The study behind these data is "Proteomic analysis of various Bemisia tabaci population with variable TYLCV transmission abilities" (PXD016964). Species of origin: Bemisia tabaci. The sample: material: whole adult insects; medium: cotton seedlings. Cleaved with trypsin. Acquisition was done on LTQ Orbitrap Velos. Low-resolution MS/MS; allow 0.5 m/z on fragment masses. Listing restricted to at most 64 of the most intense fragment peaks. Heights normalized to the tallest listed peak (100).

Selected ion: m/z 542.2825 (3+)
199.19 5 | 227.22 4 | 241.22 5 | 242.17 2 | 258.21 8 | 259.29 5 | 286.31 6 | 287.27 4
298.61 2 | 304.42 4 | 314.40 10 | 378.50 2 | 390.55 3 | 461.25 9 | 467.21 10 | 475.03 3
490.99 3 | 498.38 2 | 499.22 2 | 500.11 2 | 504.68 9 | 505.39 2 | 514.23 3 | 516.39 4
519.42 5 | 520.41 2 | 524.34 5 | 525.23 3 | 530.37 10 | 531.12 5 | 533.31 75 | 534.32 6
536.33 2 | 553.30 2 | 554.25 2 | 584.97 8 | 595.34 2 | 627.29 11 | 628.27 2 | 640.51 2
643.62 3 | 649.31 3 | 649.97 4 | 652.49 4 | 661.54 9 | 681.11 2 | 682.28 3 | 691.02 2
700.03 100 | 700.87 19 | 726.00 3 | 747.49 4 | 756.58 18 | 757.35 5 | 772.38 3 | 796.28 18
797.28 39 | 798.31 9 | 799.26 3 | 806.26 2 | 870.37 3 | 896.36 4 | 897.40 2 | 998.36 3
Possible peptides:
- ILTEHFEKPPEER - very high, 99%
Chemical formula: C73H113N19O23
Theoretical neutral mass: 1623.8257 Da
Error: -0.0 ppm
Explained intensity: 41%
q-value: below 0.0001
Peaks accounted for: 199.19 a2; 227.22 b2; 314.40 y5 2+; 467.21 y11 3+; 504.68 y12 3+; 516.39 y8 2+; 530.37 y4; 584.97 y9 2+; 627.29 y5; 628.27 y5 13C; 649.31 y10 2+; 661.54 b11 2+; 700.03 y11 2+; 726.00 b12 2+; 756.58 y12 2+; 870.37 b7